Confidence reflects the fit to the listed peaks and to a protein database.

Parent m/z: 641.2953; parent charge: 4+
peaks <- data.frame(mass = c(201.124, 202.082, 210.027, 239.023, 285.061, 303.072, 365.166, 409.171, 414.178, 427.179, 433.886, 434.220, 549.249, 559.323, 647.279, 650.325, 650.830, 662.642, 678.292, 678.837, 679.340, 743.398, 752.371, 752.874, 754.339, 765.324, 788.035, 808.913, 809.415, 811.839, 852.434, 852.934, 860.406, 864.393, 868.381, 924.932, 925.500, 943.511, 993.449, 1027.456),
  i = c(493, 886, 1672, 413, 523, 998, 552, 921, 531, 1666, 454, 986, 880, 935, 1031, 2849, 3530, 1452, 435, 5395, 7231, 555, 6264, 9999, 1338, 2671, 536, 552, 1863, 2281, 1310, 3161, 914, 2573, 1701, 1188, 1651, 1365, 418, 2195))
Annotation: 202.082: b2; 414.178: internal FEH; 549.249: y4; 647.279: y10^2; 662.642: y16^3; 678.292: y5; 754.339: y12^2; 765.324: y6; 811.839: y13^2; 864.393: y7; 868.381: y14^2; 924.932: y15^2; 993.449: y16^2; 1027.456: y8
Leading candidate: NSVFEHLIDVDEHYVSEMQDR
P(correct): 0.99
Molecular formula: C110H164N30O39S
Calculated mass: 2561.1493 Da
Backbone bonds with an ion: 12 of 20
Observed mass: 2561.152 Da
Order not fixed by the main ion series: N1-S2, V3-E5, V10-D11, E12-H13, M18-R21

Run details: Proteolytic enzyme: trypsin. Instrument used: Q Exactive.